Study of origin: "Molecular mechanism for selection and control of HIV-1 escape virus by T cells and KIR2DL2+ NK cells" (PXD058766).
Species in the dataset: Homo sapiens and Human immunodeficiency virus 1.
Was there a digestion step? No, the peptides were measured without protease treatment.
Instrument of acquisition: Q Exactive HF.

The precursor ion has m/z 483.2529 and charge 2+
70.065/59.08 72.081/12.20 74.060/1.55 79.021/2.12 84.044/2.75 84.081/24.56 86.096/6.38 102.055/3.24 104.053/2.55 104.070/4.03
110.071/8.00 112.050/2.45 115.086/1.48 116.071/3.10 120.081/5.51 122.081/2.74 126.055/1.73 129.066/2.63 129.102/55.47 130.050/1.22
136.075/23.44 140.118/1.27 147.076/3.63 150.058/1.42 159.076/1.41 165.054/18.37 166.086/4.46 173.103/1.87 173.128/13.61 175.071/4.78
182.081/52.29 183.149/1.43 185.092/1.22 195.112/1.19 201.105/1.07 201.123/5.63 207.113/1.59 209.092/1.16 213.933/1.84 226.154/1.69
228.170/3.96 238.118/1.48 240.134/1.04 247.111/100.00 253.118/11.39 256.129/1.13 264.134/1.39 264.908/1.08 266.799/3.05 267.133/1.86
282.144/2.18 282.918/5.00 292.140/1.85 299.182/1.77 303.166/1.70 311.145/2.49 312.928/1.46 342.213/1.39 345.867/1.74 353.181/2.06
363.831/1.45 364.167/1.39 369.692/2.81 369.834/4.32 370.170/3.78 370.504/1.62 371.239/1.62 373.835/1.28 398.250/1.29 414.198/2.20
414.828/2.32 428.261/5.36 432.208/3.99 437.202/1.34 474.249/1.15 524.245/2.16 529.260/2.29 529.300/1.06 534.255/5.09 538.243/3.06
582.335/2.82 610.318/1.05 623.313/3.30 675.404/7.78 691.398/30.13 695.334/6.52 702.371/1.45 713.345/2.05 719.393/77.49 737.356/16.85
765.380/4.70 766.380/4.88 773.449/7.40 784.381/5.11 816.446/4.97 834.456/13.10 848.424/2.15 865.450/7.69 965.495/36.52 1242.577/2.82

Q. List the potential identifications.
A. SLARPGHPM, confident, 98%

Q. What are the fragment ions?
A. y2 247.111 | b7 719.393 | imm(P) 70.065 | parent 965.495 | a7 691.398 | a2 173.128 | imm(H) 110.071 | imm(L/I) 86.096 | b2 201.123 | b4 428.261 | b8 816.446 | y7 765.380 | y5 538.243 | b6 582.335 | imm(M) 104.053 | int(PGH) 292.140 | b7-NH3 702.371 | y1 150.058 | parent-H2O++ 474.249
Probably co-isolated: SSKEPPSAY, charge 2, m/z 483.23; its peaks: b2 175.071 | y1 182.081 | y2 253.118 | b3 303.166 | b4 432.208 | y4 437.202 | b5 529.260 | y5 534.255 | b7 713.345 | b8 784.381